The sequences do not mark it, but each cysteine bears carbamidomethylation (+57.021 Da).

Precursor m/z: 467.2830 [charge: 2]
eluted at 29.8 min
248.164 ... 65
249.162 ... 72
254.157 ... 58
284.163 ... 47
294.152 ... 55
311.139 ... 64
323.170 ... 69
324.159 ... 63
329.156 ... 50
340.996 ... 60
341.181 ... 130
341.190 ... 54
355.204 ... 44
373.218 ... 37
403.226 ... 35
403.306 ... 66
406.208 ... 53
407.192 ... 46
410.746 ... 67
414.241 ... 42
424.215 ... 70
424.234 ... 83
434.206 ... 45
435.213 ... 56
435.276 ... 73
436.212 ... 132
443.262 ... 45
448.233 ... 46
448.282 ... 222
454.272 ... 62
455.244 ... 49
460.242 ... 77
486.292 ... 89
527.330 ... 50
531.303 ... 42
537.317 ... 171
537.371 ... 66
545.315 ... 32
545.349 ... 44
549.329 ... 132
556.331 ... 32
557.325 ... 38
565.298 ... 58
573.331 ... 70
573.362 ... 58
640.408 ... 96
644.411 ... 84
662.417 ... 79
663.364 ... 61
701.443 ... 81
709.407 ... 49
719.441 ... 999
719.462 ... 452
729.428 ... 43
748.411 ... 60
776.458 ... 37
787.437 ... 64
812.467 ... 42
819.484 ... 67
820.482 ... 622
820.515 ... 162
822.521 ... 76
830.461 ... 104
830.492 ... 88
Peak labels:
- y2+, 248.164
- y4+, 448.282
- y5+, 549.329
- y6+, 662.417
- y7+, 719.441
- y8+, 820.482
- y8++, 410.746
- b5+, 486.292
- b6+, 573.331
- y6-H2O+, 644.411
- b3-H2O+, 254.157
- int TSIT, 403.226
Likeliest peptide: LTGLTSITK
Certainty: highly likely, 95%
Close rivals: LTGLTTVTK (less likely, 5%)
Mods: none; Calculated mass: 932.5542 Da; Error: -3.0 ppm; Share of listed intensity explained: 40%; Cleavages seen: 7 of 8; Observed mass: 932.551 Da; Order not shown by the fragments: T8-K9

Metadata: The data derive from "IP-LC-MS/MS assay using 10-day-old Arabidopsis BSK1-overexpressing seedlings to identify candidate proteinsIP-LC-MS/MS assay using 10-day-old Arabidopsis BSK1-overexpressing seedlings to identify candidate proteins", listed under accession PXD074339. Taxonomy: Arabidopsis thaliana. Sample details: material: seedlings; time: 10 days; extract: anti-GFP immunoprecipitation. Digestion: trypsin. Precursors were fragmented using CID; instrument: timsTOF Pro.